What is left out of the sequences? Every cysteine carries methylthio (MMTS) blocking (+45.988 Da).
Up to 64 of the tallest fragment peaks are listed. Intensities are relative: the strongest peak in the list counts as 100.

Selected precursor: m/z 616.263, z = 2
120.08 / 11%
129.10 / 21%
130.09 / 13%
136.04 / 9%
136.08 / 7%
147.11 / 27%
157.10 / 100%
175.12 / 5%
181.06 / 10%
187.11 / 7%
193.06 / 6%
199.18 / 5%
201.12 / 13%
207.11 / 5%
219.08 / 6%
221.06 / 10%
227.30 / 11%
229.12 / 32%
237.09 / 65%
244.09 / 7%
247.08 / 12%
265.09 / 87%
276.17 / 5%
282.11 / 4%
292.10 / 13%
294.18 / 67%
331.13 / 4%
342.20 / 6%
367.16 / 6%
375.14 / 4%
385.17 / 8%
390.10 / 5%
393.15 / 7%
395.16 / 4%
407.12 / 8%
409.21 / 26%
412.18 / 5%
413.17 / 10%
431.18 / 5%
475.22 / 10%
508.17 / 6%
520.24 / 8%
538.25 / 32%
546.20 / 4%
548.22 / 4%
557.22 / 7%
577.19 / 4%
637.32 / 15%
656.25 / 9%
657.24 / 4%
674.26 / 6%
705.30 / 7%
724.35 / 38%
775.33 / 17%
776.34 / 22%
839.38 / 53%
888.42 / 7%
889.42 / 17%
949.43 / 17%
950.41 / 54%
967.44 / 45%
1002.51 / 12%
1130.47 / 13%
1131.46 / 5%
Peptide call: TM(diox)QDSVEDFK
Confidence in the match: 90%
Modifications: dioxidation on M2; Molecular formula: C50H78N12O22S; Precursor neutral mass: 1230.511 Da; Order taken from the database: none
Assignments:
120.08  F immonium
129.10  y1-H2O
130.09  y1-NH3
147.11  y1
187.11  SV internal
201.12  VE-CO internal
229.12  VE internal
237.09  a2
244.09  QD internal
247.08  b2-H2O
265.09  b2
276.17  y2-H2O
292.10  M(diox)Q internal
294.18  y2
331.13  QDS internal
375.14  b3-H2O
393.15  b3
407.12  M(diox)QD internal
409.21  y3
431.18  DSVE internal
475.22  y8-H2O^2
508.17  b4
520.24  y4-H2O
538.25  y4
557.22  y9-NH3^2
577.19  b5-H2O
637.32  y5
724.35  y6
839.38  y7
949.43  y8-H2O
950.41  y8-NH3
967.44  y8
1130.47  y9

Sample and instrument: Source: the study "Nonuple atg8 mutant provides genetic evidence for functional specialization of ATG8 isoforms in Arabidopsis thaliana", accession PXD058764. The sample was sourced from Arabidopsis thaliana. Sample conditions: strain: Col-0; material: seedlings, 7-day-old; extract: streptavidin pull-down of biotinylated proteins, on-bead trypsin digest. Proteins were digested with trypsin. Setup: Orbitrap Exploris 480, HCD.